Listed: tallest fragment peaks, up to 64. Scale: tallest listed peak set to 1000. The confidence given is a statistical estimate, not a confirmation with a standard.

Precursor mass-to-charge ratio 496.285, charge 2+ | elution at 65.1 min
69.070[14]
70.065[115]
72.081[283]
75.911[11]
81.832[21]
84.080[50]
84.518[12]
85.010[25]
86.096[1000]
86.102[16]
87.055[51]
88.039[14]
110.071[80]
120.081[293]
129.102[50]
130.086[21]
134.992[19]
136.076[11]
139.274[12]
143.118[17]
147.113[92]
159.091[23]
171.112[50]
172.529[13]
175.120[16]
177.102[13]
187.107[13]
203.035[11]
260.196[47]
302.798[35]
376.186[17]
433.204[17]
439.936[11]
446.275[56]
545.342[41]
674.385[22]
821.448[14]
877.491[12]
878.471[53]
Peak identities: 147.113 (y1), 260.196 (y2), 446.275 (y3), 545.342 (y4), 674.385 (y5), 821.448 (y6), 878.471 (y7), 171.112 (b2), 129.102 (y1-H2O), 130.086 (y1-NH3), 143.118 (a2), 376.186 (int FQ(+0.98)V), 433.204 (int GFQ(+0.98)V), 72.081 (immonium V), 84.080 (immonium K-NH3), 86.096 (immonium L/I), 120.081 (immonium F), 159.091 (immonium W)
ID: LGFQ(+0.98)VWLK
P(correct): 0.99
Molecular formula: C50H74N10O11; Theoretical neutral mass: 990.5539 Da; Matched intensity: 80%; Cleavages seen: 7 of 7; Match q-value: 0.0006; Protein: Transgelin (TAGLN, Q01995); Species: Homo sapiens; Neutral mass: 990.555 Da; Stretches of unproven order: none

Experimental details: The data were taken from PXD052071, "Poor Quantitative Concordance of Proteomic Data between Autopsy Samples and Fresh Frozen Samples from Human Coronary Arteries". Sample source (organism): Homo sapiens. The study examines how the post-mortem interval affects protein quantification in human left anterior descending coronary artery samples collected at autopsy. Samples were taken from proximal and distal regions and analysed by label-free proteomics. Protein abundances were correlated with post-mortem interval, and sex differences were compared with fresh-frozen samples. The sample: material: left anterior descending coronary artery, proximal segment. Digestion was done with trypsin. Spectra were recorded on Q Exactive HF using HCD fragmentation.